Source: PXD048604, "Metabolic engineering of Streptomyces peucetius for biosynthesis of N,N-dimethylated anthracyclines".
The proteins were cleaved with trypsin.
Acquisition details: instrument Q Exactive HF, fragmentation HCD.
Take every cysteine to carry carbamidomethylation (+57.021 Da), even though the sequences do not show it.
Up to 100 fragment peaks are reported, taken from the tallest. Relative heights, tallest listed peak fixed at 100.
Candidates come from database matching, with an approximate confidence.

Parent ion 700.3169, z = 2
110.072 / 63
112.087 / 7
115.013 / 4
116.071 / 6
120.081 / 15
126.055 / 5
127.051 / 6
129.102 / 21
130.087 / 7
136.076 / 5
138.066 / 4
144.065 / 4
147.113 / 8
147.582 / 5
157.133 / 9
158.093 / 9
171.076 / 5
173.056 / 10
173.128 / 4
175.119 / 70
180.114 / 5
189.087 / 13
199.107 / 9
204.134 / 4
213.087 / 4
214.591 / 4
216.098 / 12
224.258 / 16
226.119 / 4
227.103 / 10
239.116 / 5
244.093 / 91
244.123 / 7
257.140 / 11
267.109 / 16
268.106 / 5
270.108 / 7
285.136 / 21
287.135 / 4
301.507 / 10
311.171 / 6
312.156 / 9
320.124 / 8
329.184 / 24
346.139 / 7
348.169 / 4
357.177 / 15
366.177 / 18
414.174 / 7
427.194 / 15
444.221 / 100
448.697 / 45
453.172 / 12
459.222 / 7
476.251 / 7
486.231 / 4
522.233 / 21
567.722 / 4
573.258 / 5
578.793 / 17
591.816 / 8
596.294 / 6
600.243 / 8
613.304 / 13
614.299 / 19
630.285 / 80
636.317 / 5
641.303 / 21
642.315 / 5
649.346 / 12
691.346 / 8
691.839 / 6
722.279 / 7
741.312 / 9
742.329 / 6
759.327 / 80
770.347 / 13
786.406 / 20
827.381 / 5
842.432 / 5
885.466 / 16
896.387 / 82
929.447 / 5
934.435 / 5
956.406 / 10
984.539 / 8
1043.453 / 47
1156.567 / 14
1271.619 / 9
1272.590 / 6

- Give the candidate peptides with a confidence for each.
  GDALFHEGEPGDR
Conf.: 99%
Runners-up: none

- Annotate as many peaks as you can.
  y4 = 444.22 | b3 = 244.09 | y8 = 896.39 | y6 = 630.29 | y7 = 759.33 | y1 = 175.12 | Imm-H = 110.07 | y9 = 1043.45 | y8(2+) = 448.70 | a4 = 329.18 | internal FH = 285.14 | b6 = 641.30 | y9(2+) = 522.23 | internal HE = 267.11 | y4-NH3 = 427.19 | Imm-F = 120.08 | b4 = 357.18 | b7 = 770.35 | internal HEGE = 453.17 | a3 = 216.10 | internal FH-CO = 257.14 | internal EP = 227.10 | b9 = 956.41 | b2 = 173.06 | y1-NH3 = 158.09 | y7-H2O = 741.31 | internal EP-CO = 199.11 | internal FHE = 414.17 | Imm-R-NH3 = 112.09 | internal PGD = 270.11 | internal HE-CO = 239.12 | y5 = 573.26 | b5-H2O = 486.23